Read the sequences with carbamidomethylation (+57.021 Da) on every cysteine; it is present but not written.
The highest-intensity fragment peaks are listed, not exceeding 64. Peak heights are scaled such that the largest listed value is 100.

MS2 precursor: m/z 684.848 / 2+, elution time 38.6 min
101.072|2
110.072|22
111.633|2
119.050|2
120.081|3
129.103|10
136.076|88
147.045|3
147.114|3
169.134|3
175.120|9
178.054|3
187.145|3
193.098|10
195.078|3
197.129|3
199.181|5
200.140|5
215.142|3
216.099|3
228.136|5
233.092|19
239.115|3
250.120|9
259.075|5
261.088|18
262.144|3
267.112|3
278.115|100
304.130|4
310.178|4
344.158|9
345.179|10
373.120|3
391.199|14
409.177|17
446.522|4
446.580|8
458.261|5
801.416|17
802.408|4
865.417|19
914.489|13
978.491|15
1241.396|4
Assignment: YNILGTNAIM(ox)DK
Estimated probability: 0.99
Elemental formula: C59H97N15O20S
Backbone bonds with an ion: 6 of 11
Protein: Heterogeneous nuclear ribonucleoprotein U-like protein 1 (HNRNPUL1, Q9BUJ2)
Residues: 450-461
Residues whose order the peaks leave open: Y1-N2, G5-I9
Peaks accounted for:
129.10	y1-H2O
136.08	imm Y
147.11	y1
200.14	int(NI-CO)
216.10	int(TN)
228.14	int(NI)
250.12	a2
261.09	b2-NH3
262.14	y2
278.12	b2
344.16	int(GTNA)
345.18	y3-CH4SO
391.20	b3
409.18	y3
458.26	y4-CH4SO
801.42	y8-CH4SO
865.42	y8
978.49	y9

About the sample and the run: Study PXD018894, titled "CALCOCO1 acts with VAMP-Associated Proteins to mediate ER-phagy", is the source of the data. The sample material stems from Homo sapiens. Sample conditions: strain: Flp-In T-REx HEK293; material: cell lysate; genotype: stable expression of EGFP-CALCOCO1; treatment: bait: EGFP-CALCOCO1; extract: GFP immunoprecipitate. Enzyme used for proteolysis: trypsin. Precursors were fragmented using HCD; instrument: Q Exactive.